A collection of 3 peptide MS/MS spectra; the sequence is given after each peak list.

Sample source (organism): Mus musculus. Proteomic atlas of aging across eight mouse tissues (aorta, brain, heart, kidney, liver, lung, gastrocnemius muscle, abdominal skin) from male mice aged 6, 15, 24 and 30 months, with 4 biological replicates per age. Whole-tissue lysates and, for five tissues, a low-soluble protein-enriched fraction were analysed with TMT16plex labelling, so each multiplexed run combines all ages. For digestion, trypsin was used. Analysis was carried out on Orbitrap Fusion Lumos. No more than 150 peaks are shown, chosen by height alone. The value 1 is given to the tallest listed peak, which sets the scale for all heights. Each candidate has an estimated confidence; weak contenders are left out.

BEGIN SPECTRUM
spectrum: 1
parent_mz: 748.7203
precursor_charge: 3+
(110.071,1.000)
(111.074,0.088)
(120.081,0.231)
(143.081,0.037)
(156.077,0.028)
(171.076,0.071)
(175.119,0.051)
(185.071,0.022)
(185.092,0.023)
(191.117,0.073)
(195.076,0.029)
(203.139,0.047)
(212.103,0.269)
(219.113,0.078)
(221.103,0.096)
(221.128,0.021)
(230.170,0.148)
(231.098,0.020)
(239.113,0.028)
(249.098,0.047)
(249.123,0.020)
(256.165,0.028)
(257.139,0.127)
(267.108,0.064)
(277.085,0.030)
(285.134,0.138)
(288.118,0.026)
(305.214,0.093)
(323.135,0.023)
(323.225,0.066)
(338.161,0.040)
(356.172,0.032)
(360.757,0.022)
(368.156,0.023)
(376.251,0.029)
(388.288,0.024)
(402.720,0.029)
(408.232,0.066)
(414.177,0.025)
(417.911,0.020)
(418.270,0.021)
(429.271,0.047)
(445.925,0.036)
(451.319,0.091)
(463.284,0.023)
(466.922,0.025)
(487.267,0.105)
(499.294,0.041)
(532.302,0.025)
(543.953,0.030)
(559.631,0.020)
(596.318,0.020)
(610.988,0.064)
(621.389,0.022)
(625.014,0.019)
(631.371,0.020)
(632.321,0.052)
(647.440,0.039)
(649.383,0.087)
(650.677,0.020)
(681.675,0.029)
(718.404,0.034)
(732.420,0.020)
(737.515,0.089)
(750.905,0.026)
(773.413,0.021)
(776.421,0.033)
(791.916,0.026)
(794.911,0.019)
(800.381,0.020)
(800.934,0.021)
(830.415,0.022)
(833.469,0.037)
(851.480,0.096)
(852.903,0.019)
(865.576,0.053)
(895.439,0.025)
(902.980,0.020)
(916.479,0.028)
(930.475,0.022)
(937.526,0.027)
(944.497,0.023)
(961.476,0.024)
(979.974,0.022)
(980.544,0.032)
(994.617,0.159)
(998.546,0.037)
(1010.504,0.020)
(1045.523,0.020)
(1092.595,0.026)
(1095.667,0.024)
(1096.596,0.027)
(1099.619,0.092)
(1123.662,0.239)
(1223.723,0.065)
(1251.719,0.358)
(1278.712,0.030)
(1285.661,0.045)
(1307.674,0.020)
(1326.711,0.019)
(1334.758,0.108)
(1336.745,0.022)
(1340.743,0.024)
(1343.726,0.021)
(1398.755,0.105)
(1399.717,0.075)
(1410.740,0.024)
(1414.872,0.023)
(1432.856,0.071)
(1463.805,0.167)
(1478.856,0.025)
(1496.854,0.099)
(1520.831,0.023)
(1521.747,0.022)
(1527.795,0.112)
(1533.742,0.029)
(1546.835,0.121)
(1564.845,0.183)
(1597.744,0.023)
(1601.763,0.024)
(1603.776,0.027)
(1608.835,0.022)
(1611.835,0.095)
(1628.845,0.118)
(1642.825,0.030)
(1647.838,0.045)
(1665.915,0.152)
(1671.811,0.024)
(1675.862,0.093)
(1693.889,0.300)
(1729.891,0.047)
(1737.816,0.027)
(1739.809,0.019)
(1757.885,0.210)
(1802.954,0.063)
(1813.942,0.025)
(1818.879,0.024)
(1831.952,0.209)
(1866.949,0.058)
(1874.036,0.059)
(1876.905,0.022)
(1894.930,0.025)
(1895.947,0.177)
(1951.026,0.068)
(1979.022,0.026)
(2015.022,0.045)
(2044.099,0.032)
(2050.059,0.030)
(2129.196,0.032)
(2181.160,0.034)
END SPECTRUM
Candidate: [+304.2071]-K[+304.2071]QEEQM[+15.9949]ETEHFAL
Posterior probability: 99%
Elemental formula: C85[13C]14H156N20[15N]4O32S; Mass error: +0.1 ppm
Peak annotations: 203.14: y2; 487.27: y4; 737.52: b1; 865.58: b2; 994.62: b3; 1123.66: b4; 1251.72: b5; 1398.76: b6; 1527.80: b7; 1628.85: b8; 1757.89: b9; 1894.93: b10; 1334.76: b6-CH4SO; 1463.81: b7-CH4SO; 1564.85: b8-CH4SO; 1693.89: b9-CH4SO; 1095.67: a4; 1223.72: a5; 1729.89: a9; 1866.95: a10; 356.17: internal-HFA; 368.16: internal-TEH; 414.18: internal-EHF; 110.07: Imm-H; 120.08: Imm-F; 305.21: tag ion; 111.07: Imm-H 13C

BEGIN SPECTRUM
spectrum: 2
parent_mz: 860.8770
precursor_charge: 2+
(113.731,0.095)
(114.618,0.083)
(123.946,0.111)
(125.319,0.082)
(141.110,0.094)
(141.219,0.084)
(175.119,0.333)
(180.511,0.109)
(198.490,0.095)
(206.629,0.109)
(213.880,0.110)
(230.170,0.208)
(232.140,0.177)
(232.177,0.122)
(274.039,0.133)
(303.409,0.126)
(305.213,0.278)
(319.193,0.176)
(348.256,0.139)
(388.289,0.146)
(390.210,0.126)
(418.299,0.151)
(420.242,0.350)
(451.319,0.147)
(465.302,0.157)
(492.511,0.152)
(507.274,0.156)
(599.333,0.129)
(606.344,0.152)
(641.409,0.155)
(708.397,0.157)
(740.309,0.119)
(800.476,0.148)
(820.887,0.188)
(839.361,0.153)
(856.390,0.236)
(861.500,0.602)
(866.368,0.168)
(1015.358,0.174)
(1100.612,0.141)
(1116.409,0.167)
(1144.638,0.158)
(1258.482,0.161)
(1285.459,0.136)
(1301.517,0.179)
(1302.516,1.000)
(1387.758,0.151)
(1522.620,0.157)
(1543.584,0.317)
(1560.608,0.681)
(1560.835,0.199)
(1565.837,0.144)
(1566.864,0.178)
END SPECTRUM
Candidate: [+304.2071]-DSVTC[+45.9877]PTC[+45.9877]QGTGR
Posterior probability: 90%
Peak annotations: 175.12: y1; 232.14: y2; 390.21: y4; 1301.52: y12; 420.24: b1; 507.27: b2; 606.34: b3; 856.39: b5; 305.21: tag ion

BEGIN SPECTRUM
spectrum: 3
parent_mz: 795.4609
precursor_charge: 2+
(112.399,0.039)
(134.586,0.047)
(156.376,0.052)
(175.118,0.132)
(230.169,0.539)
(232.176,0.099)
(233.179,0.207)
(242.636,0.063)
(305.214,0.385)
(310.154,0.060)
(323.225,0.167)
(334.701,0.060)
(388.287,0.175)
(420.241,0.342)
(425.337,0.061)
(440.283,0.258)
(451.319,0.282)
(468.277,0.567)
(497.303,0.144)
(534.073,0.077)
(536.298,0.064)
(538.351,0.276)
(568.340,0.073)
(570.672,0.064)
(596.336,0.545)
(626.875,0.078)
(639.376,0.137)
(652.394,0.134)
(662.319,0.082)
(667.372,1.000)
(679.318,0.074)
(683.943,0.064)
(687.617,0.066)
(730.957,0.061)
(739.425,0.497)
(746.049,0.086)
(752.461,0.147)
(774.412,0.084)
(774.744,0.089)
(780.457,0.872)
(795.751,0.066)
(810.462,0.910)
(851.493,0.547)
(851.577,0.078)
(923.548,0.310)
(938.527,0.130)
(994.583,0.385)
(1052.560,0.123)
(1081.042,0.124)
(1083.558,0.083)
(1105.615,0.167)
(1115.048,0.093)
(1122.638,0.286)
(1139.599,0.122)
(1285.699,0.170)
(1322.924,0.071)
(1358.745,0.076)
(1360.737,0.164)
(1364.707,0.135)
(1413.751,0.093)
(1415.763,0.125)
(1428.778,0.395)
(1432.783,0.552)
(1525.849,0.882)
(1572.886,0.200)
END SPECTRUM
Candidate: [+304.2071]-YQAIASNSK[+304.2071]
Posterior probability: 99%
Elemental formula: C58[13C]14H118N14[15N]4O21; Mass error: +0.2 ppm
Peak annotations: 451.32: y1; 538.35: y2; 652.39: y3; 739.43: y4; 810.46: y5; 923.55: y6; 994.58: y7; 1122.64: y8; 468.28: b1; 596.34: b2; 667.37: b3; 780.46: b4; 851.49: b5; 938.53: b6; 1052.56: b7; 1139.60: b8; 1105.62: y8-NH3; 440.28: a1; 568.34: a2; 639.38: a3; 752.46: a4; 305.21: tag ion